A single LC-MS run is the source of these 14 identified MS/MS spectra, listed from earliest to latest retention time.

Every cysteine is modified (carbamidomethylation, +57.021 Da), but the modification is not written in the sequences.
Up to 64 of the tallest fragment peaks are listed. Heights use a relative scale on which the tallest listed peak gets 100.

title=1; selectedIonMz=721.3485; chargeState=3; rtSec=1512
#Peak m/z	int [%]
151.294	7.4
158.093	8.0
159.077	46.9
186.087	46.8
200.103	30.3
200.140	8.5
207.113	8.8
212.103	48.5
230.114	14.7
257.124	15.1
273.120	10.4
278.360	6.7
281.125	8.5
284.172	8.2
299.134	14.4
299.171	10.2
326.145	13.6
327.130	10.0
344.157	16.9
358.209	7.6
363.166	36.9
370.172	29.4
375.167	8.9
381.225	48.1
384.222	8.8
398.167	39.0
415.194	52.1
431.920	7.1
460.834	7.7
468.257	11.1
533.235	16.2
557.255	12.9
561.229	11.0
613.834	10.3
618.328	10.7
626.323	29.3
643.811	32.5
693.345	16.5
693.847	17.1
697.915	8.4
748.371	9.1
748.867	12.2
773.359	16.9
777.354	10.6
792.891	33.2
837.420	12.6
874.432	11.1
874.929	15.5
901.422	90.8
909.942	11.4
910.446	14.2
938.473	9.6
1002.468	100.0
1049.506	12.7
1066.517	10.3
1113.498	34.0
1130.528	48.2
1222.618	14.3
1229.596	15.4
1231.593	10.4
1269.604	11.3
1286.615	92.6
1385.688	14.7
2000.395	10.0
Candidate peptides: {"ASANAYAQVGVQTGAM[Oxidation]SASPHK": "high, 99%"}
Precursor neutral mass: 2161.024 Da
Identified fragments:
284.172 → y2
381.225 → y3
468.257 → y4
626.323 → y6
773.359 → y7
901.422 → y9
1002.468 → y10
1130.528 → y11
1229.596 → y12
1286.615 → y13
643.811 → y13^2
1385.688 → y14
693.345 → y14^2
792.891 → y16^2
874.432 → y17^2
909.942 → y18^2
159.077 → b2
230.114 → b3
344.157 → b4
415.194 → b5
777.354 → b8
837.420 → y9-CH4SO
938.473 → y10-CH4SO
1113.498 → y11-NH3
557.255 → y11-NH3^2
1222.618 → y13-CH4SO
748.371 → y15-H2O^2
748.867 → y15-NH3^2
212.103 → b3-H2O
326.145 → b4-H2O
327.130 → b4-NH3
398.167 → b5-NH3
561.229 → b6-NH3
158.093 → internal AN-CO
186.087 → internal AN
200.103 → internal AQ
257.124 → internal ANA
273.120 → internal SAN
299.171 → internal AQV
363.166 → internal YAQ
384.222 → internal QVGV
693.847 → y14^2+i
874.929 → y17^2+i
910.446 → y18^2+i

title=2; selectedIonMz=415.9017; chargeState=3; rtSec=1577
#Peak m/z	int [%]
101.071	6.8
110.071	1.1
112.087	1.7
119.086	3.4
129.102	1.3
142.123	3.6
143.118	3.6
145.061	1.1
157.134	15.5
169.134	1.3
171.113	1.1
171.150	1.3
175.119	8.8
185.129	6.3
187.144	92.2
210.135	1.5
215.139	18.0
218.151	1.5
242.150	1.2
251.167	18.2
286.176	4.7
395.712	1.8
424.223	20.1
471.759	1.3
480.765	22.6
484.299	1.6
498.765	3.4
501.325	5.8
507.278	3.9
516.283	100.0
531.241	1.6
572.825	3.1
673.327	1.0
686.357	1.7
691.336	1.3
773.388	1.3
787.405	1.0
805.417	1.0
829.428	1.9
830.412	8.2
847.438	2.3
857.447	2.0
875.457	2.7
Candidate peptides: {"TIALGSSDGLRR": "high, 99%"}
Precursor neutral mass: 1244.683 Da
Identified fragments:
175.119 → y1
501.325 → y4
251.167 → y4^2
395.712 → y7^2
847.438 → y8
424.223 → y8^2
480.765 → y9^2
516.283 → y10^2
572.825 → y11^2
215.139 → b2
286.176 → b3
484.299 → y4-NH3
686.357 → y6-NH3
773.388 → y7-NH3
829.428 → y8-H2O
830.412 → y8-NH3
471.759 → y9-H2O^2
507.278 → y10-H2O^2
187.144 → a2
143.118 → internal LG-CO
145.061 → internal GS
157.134 → internal IA-CO
171.113 → internal LG
185.129 → internal IA
242.150 → internal ALG
112.087 → immonium R-NH3

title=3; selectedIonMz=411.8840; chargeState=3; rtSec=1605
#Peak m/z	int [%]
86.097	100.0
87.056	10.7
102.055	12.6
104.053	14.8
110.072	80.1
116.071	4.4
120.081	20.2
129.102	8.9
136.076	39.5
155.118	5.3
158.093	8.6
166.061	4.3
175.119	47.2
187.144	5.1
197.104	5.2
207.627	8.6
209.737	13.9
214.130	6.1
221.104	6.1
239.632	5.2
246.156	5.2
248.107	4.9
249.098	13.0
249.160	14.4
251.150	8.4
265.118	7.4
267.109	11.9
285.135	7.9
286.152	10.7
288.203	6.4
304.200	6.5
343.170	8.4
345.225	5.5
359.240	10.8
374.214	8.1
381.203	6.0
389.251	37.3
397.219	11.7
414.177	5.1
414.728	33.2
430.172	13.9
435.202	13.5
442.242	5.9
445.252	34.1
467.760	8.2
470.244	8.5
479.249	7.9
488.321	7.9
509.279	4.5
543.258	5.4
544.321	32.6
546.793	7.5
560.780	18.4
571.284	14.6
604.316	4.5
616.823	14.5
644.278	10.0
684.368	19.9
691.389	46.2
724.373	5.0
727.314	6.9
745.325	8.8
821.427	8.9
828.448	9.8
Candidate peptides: {"LYEHFVAQAR": "high, 99%"}
Precursor neutral mass: 1232.630 Da
Identified fragments:
175.119 → y1
246.156 → y2
374.214 → y3
445.252 → y4
544.321 → y5
691.389 → y6
828.448 → y7
414.728 → y7^2
479.249 → y8^2
560.780 → y9^2
543.258 → b4
158.093 → y1-NH3
470.244 → y8-H2O^2
249.160 → a2
249.098 → internal EH-H2O
267.109 → internal EH
285.135 → internal HF
414.177 → internal EHF
430.172 → internal YEH
86.097 → immonium L/I
102.055 → immonium E
110.072 → immonium H
120.081 → immonium F
136.076 → immonium Y
Likely co-fragmented peptide: WREGDTVTIR (3+), giving y2 288.203, y3 389.251, y4 488.321, b5 644.278, b6 745.325

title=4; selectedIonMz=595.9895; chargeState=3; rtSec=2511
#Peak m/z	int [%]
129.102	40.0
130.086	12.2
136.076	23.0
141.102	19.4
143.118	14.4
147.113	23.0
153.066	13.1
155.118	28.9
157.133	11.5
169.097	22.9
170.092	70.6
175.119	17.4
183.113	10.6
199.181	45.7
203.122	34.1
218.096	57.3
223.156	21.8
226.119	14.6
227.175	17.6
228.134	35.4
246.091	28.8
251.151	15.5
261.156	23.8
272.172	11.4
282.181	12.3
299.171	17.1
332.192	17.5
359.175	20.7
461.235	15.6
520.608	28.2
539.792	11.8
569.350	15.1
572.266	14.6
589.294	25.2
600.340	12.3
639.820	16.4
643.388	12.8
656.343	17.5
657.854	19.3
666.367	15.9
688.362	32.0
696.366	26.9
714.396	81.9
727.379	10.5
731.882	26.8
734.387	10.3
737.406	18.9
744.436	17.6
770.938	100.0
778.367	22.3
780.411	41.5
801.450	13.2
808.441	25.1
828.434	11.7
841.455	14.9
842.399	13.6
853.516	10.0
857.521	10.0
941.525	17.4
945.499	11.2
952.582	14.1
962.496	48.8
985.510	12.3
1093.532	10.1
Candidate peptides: {"NMLIDRELLVQEANK": "high, 99%"}
Precursor neutral mass: 1784.947 Da
Identified fragments:
147.113 → y1
261.156 → y2
332.192 → y3
461.235 → y4
589.294 → y5
688.362 → y6
801.450 → y7
600.340 → y10^2
657.854 → y11^2
714.396 → y12^2
770.938 → y13^2
246.091 → b2
359.175 → b3
985.510 → b8
129.102 → y1-H2O
130.086 → y1-NH3
572.266 → y5-NH3
218.096 → a2
Likely co-fragmented peptide: LLPALFDAHAAGSLHPR (3+), giving y1 175.119, b2 227.175, y2 272.172, y6 666.367, y7 737.406, y8 808.441, y9 945.499

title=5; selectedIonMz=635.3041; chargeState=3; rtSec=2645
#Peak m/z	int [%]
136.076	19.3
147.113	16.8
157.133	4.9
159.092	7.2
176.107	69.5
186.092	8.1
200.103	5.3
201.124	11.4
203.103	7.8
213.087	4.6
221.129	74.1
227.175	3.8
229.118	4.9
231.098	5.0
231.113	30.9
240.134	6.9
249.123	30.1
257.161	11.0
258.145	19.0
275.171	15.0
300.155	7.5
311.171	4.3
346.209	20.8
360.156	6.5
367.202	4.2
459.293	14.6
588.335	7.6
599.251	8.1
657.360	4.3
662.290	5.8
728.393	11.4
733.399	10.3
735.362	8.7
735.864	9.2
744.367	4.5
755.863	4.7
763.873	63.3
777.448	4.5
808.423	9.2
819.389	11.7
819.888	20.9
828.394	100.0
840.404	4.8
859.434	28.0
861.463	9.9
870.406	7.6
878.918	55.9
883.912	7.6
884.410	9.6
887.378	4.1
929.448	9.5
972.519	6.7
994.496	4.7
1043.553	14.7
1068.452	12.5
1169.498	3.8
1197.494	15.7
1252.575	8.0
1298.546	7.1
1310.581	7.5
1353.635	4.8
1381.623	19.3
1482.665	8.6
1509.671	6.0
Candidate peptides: {"FTEGGFRDWGYELAQK": "high, 99%"}
Precursor neutral mass: 1902.890 Da
Identified fragments:
147.113 → y1
275.171 → y2
346.209 → y3
459.293 → y4
588.335 → y5
808.423 → y7
994.496 → y8
735.362 → y12^2
763.873 → y13^2
828.394 → y14^2
878.918 → y15^2
249.123 → b2
257.161 → y2-H2O
258.145 → y2-NH3
819.389 → y14-H2O^2
819.888 → y14-NH3^2
231.113 → b2-H2O
360.156 → b3-H2O
221.129 → a2
200.103 → internal AQ
203.103 → internal TE-CO
213.087 → internal TE-H2O
231.098 → internal TE
136.076 → immonium Y
159.092 → immonium W
735.864 → y12^2+i

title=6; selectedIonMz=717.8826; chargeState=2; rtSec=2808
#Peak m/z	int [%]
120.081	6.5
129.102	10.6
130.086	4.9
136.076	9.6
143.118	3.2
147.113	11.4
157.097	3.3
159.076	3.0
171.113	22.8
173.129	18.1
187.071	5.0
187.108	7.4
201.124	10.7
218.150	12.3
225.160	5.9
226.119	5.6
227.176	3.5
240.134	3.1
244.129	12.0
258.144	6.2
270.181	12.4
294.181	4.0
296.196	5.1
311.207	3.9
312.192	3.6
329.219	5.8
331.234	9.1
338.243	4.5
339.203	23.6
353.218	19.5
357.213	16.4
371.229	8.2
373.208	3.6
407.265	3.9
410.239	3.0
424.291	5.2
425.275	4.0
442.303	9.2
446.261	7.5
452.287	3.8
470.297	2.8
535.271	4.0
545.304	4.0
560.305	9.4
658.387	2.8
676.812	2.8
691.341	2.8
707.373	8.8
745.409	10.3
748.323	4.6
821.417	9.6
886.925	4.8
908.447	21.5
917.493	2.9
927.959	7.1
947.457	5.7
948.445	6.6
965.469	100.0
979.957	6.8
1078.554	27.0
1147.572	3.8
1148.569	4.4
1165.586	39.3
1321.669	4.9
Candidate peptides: {"LGVSLGSNFNDLAK": "high, 99%"}
Precursor neutral mass: 1433.751 Da
Identified fragments:
147.113 → y1
218.150 → y2
331.234 → y3
446.261 → y4
560.305 → y5
707.373 → y6
821.417 → y7
908.447 → y8
965.469 → y9
1078.554 → y10
1165.586 → y11
1321.669 → y13
171.113 → b2
270.181 → b3
357.213 → b4
470.297 → b5
129.102 → y1-H2O
130.086 → y1-NH3
201.124 → y2-NH3
947.457 → y9-H2O
948.445 → y9-NH3
1147.572 → y11-H2O
1148.569 → y11-NH3
339.203 → b4-H2O
452.287 → b5-H2O
143.118 → a2
329.219 → a4
442.303 → a5
157.097 → internal GV
187.108 → internal VS
226.119 → internal GVS-H2O
240.134 → internal SLG-H2O
244.129 → internal GVS
258.144 → internal SLG
120.081 → immonium F

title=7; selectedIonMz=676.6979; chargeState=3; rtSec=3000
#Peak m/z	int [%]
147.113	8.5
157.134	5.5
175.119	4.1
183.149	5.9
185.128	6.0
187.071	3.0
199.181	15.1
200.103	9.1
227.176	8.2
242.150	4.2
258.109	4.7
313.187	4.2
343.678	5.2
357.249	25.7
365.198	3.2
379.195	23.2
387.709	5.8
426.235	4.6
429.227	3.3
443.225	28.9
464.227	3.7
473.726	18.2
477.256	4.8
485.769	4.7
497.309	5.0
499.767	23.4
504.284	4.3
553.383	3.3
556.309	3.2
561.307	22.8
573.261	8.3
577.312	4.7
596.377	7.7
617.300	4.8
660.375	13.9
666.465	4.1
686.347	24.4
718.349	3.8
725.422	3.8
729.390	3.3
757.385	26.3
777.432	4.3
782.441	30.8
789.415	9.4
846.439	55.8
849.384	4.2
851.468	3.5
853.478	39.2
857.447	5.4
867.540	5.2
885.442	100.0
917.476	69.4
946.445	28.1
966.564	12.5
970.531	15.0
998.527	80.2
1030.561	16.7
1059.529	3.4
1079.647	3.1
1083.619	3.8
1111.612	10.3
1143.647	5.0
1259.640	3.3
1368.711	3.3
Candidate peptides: {"ARSEELAQLIAGEVGM[Oxidation]PIK": "high, 99%"}
Precursor neutral mass: 2027.072 Da
Identified fragments:
147.113 → y1
357.249 → y3
504.284 → y4
561.307 → y5
660.375 → y6
789.415 → y7
846.439 → y8
917.476 → y9
1030.561 → y10
1143.647 → y11
573.261 → b5
686.347 → b6
343.678 → b6^2
757.385 → b7
379.195 → b7^2
885.442 → b8
443.225 → b8^2
998.527 → b9
499.767 → b9^2
1111.612 → b10
556.309 → b10^2
1368.711 → b13
497.309 → y5-CH4SO
596.377 → y6-CH4SO
725.422 → y7-CH4SO
782.441 → y8-CH4SO
853.478 → y9-CH4SO
966.564 → y10-CH4SO
1079.647 → y11-CH4SO
729.390 → a7
857.447 → a8
970.531 → a9
1083.619 → a10
157.134 → internal LA-CO
185.128 → internal LA
187.071 → internal GE
199.181 → internal LI-CO
200.103 → internal AQ
227.176 → internal LI
242.150 → internal QL
258.109 → internal AGE
313.187 → internal LAQ

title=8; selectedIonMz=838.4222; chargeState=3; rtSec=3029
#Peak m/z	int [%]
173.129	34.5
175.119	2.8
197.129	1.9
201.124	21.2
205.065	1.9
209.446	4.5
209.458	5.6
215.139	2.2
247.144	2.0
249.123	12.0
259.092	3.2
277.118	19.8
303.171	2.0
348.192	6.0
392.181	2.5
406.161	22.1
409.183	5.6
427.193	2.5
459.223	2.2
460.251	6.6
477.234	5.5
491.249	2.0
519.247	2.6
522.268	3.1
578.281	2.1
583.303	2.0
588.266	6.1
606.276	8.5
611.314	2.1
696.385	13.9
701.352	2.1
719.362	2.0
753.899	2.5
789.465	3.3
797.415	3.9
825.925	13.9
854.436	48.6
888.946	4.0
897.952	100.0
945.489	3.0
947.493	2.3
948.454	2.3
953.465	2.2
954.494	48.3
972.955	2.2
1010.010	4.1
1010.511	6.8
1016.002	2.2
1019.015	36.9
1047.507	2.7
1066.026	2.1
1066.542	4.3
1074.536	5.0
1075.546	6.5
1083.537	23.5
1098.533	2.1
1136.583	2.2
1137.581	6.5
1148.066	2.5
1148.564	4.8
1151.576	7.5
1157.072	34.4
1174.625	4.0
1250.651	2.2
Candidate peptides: {"TVFEEISGGSDILTVGRYETPSR": "high, 99%"}
Precursor neutral mass: 2512.245 Da
Identified fragments:
175.119 → y1
460.251 → y4
583.303 → y10^2
696.385 → y12^2
753.899 → y13^2
797.415 → y14^2
825.925 → y15^2
854.436 → y16^2
897.952 → y17^2
954.494 → y18^2
1019.015 → y19^2
1083.537 → y20^2
1157.072 → y21^2
201.124 → b2
348.192 → b3
477.234 → b4
606.276 → b5
719.362 → b6
948.454 → y8-NH3
1148.564 → y10-NH3
888.946 → y17-H2O^2
945.489 → y18-H2O^2
1010.010 → y19-H2O^2
1010.511 → y19-NH3^2
1074.536 → y20-H2O^2
1148.066 → y21-H2O^2
459.223 → b4-H2O
588.266 → b5-H2O
701.352 → b6-H2O
173.129 → a2
578.281 → a5
197.129 → internal LT-H2O
215.139 → internal LT
247.144 → internal VF
249.123 → internal FE-CO
259.092 → internal EE
277.118 → internal FE
406.161 → internal FEE
519.247 → internal FEEI

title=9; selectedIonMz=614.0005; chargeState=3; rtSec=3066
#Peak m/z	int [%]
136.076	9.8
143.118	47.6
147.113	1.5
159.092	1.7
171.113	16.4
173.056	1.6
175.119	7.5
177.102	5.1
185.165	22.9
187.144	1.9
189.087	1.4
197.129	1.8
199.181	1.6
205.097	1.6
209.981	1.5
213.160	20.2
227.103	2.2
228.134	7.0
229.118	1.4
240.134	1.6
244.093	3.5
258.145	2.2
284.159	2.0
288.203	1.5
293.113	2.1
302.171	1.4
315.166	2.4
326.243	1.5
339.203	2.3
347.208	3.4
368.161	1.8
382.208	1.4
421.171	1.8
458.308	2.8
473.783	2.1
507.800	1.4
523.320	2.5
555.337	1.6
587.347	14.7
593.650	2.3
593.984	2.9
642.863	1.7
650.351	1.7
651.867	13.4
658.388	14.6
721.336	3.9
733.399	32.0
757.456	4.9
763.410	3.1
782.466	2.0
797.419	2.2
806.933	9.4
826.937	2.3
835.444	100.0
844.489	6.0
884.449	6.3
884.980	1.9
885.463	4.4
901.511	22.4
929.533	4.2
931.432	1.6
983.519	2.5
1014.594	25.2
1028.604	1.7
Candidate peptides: {"AVGFYEQVFNIQLRR": "high, 99%"}
Precursor neutral mass: 1838.980 Da
Identified fragments:
175.119 → y1
473.783 → y7^2
523.320 → y8^2
587.347 → y9^2
651.867 → y10^2
733.399 → y11^2
806.933 → y12^2
835.444 → y13^2
884.980 → y14^2
171.113 → b2
228.134 → b3
555.337 → y4-NH3
782.466 → y6-NH3
929.533 → y7-NH3
1028.604 → y8-NH3
642.863 → y10-H2O^2
826.937 → y13-NH3^2
143.118 → a2
177.102 → internal GF-CO
205.097 → internal GF
293.113 → internal YE
368.161 → internal GFY
421.171 → internal YEQ
136.076 → immonium Y
Likely co-fragmented peptide: LVLGSVAEAVIR (2+), giving b2 213.160, y2 288.203, b3 326.243, y4 458.308, y6 658.388, y7 757.456, y8 844.489, y9 901.511, y10 1014.594

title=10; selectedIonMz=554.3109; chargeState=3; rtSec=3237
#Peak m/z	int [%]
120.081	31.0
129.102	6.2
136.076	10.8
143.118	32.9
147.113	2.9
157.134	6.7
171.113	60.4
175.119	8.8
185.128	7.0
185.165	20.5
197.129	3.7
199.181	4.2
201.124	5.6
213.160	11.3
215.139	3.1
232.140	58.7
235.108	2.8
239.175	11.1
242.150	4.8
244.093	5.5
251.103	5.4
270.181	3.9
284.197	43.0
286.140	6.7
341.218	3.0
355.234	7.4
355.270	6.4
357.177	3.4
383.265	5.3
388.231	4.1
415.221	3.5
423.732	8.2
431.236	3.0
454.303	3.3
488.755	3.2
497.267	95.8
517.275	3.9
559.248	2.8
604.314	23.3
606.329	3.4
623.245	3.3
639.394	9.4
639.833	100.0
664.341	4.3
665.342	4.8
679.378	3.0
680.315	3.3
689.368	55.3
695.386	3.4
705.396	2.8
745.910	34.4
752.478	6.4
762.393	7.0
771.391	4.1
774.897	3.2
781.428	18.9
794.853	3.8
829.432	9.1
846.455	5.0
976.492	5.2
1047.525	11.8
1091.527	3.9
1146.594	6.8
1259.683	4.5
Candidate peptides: {"VALVAVDFPVFRDGR": "high, 99%"}
Precursor neutral mass: 1659.911 Da
Identified fragments:
175.119 → y1
232.140 → y2
846.455 → y7
423.732 → y7^2
497.267 → y8^2
604.314 → y10^2
639.833 → y11^2
689.368 → y12^2
745.910 → y13^2
781.428 → y14^2
171.113 → b2
284.197 → b3
383.265 → b4
454.303 → b5
829.432 → y7-NH3
415.221 → y7-NH3^2
976.492 → y8-NH3
488.755 → y8-NH3^2
1091.527 → y9-NH3
143.118 → a2
355.270 → a4
157.134 → internal AL-CO
185.128 → internal AL
185.165 → internal LV-CO
197.129 → internal PV
213.160 → internal LV
270.181 → internal VAV
286.140 → internal AVD
355.234 → internal ALVA
120.081 → immonium F

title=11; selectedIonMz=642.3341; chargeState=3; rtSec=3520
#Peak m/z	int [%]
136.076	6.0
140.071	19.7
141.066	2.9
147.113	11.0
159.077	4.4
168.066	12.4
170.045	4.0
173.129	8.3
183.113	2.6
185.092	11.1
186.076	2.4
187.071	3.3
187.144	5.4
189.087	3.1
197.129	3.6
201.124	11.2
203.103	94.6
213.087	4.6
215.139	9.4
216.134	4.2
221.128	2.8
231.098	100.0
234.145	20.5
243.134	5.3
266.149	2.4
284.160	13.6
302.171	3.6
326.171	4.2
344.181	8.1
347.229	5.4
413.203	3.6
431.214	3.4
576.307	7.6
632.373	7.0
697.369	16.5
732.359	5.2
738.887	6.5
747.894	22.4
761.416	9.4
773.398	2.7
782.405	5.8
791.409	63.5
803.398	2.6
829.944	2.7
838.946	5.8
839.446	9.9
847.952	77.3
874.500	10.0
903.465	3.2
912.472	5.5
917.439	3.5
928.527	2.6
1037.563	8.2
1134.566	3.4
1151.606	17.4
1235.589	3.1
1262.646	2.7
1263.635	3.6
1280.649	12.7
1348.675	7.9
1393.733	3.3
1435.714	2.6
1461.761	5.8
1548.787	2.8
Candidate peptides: {"TELSTLENYLERELSK": "high, 99%"}
Precursor neutral mass: 1923.980 Da
Identified fragments:
147.113 → y1
234.145 → y2
347.229 → y3
632.373 → y5
761.416 → y6
874.500 → y7
1037.563 → y8
1151.606 → y9
576.307 → y9^2
1280.649 → y10
1393.733 → y11
697.369 → y11^2
747.894 → y12^2
791.409 → y13^2
847.952 → y14^2
912.472 → y15^2
231.098 → b2
344.181 → b3
431.214 → b4
216.134 → y2-H2O
1262.646 → y10-H2O
738.887 → y12-H2O^2
782.405 → y13-H2O^2
838.946 → y14-H2O^2
839.446 → y14-NH3^2
903.465 → y15-H2O^2
213.087 → b2-H2O
326.171 → b3-H2O
413.203 → b4-H2O
203.103 → a2
173.129 → internal LS-CO
183.113 → internal LS-H2O
187.144 → internal TL-CO
189.087 → internal ST
197.129 → internal TL-H2O
201.124 → internal LS
215.139 → internal TL
243.134 → internal EL
284.160 → internal LST-H2O
302.171 → internal LST
136.076 → immonium Y

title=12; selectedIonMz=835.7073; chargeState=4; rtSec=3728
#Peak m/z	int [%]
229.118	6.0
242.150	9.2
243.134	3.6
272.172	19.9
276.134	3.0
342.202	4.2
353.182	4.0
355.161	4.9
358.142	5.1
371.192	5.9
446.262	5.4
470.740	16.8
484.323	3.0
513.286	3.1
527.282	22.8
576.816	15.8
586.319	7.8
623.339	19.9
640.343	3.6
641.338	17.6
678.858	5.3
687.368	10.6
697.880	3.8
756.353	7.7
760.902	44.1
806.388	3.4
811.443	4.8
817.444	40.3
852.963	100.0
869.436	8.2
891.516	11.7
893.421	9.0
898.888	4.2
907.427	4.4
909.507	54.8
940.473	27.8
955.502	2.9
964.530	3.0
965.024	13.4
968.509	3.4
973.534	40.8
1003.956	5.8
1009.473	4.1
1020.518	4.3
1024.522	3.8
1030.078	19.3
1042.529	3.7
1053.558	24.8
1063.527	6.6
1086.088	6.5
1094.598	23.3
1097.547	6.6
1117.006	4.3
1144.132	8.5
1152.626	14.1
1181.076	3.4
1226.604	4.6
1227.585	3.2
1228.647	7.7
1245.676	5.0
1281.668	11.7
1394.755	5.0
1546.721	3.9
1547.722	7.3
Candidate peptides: {"ALSAKDPQELVELQIALFQPAADNVLAYRR": "fairly high, 90%"}
Precursor neutral mass: 3338.800 Da
Identified fragments:
891.516 → y7
446.262 → y7^2
1245.676 → y11
623.339 → y11^2
687.368 → y12^2
760.902 → y13^2
817.444 → y14^2
852.963 → y15^2
909.507 → y16^2
973.534 → y17^2
1030.078 → y18^2
1094.598 → y19^2
1144.132 → y20^2
586.319 → b6
940.473 → b9
470.740 → b9^2
1053.558 → b10
527.282 → b10^2
1152.626 → b11
576.816 → b11^2
1281.668 → b12
641.338 → b12^2
1394.755 → b13
697.880 → b13^2
1228.647 → y11-NH3
678.858 → y12-NH3^2
964.530 → y17-H2O^2
965.024 → y17-NH3^2
1086.088 → y19-NH3^2
229.118 → internal VE
242.150 → internal LQ
243.134 → internal EL
276.134 → internal FQ
342.202 → internal ELV
353.182 → internal QEL-H2O
355.161 → internal PQE
371.192 → internal QEL

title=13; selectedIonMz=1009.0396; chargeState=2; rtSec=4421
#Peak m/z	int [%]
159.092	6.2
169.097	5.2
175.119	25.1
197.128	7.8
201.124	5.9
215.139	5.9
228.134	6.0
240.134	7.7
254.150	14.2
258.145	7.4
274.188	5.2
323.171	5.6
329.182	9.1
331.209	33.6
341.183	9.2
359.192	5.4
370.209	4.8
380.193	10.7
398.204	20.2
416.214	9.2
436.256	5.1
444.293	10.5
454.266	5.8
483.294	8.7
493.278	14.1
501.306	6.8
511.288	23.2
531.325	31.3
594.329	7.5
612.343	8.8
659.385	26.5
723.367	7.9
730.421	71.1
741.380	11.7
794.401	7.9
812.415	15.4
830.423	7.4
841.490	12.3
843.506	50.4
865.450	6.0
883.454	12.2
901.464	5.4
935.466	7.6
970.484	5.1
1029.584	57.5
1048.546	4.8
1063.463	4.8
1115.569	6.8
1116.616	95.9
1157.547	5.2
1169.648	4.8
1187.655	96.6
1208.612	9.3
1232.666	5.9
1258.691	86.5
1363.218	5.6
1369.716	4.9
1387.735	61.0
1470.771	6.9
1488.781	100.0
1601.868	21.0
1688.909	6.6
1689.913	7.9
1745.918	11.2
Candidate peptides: {"GTLGSLTEAASWIAQSIGVR": "high, 99%"}
Precursor neutral mass: 2016.065 Da
Identified fragments:
175.119 → y1
274.188 → y2
331.209 → y3
444.293 → y4
531.325 → y5
659.385 → y6
730.421 → y7
843.506 → y8
1029.584 → y9
1116.616 → y10
1187.655 → y11
594.329 → y11^2
1258.691 → y12
1387.735 → y13
1488.781 → y14
1601.868 → y15
1688.909 → y16
1745.918 → y17
329.182 → b4
416.214 → b5
830.423 → b9
901.464 → b10
1169.648 → y11-H2O
1369.716 → y13-H2O
1470.771 → y14-H2O
254.150 → b3-H2O
398.204 → b5-H2O
511.288 → b6-H2O
741.380 → b8-H2O
812.415 → b9-H2O
883.454 → b10-H2O
970.484 → b11-H2O
197.128 → internal TL-H2O
201.124 → internal SL
215.139 → internal TL
240.134 → internal LGS-H2O
258.145 → internal LGS
359.192 → internal TLGS
159.092 → immonium W
1689.913 → y16+i

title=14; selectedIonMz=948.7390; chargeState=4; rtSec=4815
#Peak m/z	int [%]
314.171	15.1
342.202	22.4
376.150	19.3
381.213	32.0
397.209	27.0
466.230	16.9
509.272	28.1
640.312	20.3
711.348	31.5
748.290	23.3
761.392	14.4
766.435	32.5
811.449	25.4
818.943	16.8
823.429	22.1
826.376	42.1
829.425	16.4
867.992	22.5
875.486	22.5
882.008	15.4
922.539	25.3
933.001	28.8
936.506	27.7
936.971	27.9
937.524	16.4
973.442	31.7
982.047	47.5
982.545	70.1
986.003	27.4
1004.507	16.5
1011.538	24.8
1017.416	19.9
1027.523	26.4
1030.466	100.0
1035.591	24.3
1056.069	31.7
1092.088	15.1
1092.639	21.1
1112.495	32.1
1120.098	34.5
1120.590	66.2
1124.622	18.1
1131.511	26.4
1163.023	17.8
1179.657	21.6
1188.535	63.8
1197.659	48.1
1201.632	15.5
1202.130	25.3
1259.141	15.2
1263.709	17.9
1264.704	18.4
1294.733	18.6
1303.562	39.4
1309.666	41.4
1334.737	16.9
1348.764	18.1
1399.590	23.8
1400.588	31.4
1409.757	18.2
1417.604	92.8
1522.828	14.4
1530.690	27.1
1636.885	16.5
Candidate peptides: {"EALTSLQQGLRPDIVLLDIWLNDGTGFDAMQSFK": "high, 99%"}
Precursor neutral mass: 3790.927 Da
Identified fragments:
381.213 → y3
509.272 → y4
640.312 → y5
711.348 → y6
826.376 → y7
973.442 → y8
1030.466 → y9
1131.511 → y10
1188.535 → y11
1303.562 → y12
1417.604 → y13
1530.690 → y14
314.171 → b3
1197.659 → b11
1522.828 → b14
811.449 → b15^2
867.992 → b16^2
982.047 → b18^2
1399.590 → y13-H2O
1400.588 → y13-NH3
397.209 → b4-H2O
1179.657 → b11-H2O
342.202 → internal LLD
982.545 → b18^2+i
Likely co-fragmented peptide: NITDYGAFVDLGGIDGLLHITDLAWR (3+), giving y6 761.392, y8 1011.538, y9 1124.622, y11 1294.733, y12 1409.757, y15 1636.885

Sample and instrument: Sample origin: Cupriavidus necator H16. Bead-beating lysis in urea/TEAB, DTT reduction, chloroacetamide alkylation, Lys-C and trypsin digestion, SPE cleanup; nanoLC C18 (50 cm) 90 min gradient on Q Exactive HF, data-dependent top-8 acquisition, label-free. Experimental condition: strain: H16 (DSM 428); genome: GCA_000009285.2; material: whole cells; setting: chemostat steady state; medium: minimal medium, ammonium limitation (fructose carbon source); dilution rate: 0.20 per hour. Digestion: trypsin. The fragmentation method was HCD, and the measurements were made on Q Exactive HF.